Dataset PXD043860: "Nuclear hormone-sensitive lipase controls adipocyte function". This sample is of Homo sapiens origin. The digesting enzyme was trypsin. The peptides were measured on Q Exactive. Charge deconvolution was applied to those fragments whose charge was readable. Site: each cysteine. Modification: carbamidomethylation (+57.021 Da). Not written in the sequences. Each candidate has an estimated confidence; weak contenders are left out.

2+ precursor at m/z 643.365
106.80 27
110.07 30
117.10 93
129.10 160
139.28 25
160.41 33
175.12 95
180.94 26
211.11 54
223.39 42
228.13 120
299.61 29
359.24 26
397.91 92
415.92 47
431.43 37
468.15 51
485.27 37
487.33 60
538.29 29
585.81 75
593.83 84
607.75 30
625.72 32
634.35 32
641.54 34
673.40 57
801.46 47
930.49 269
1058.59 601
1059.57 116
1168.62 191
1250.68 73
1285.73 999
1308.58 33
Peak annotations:
y1 +R 175.12
y3 +LA 359.24
y4 +K 487.33
y6 +AD 673.40
y7 +Q 801.46
y8 +E 930.49
y9 +K 1058.59
y10^2 +Q 593.83
b2 +VQ 228.13
b4 +KE 485.27
y10-18 1168.62
b2-17 211.11
parent-18^2 634.35
parent 1285.73
Candidate sequences:
1) VQKEQADKLAR - 99%
Mods: none | Calculated mass: 1284.7150 Da | Explained intensity: 71% | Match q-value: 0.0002 | Measured neutral mass: 1284.715 Da | Order taken from the database: A6-D7, L9-A10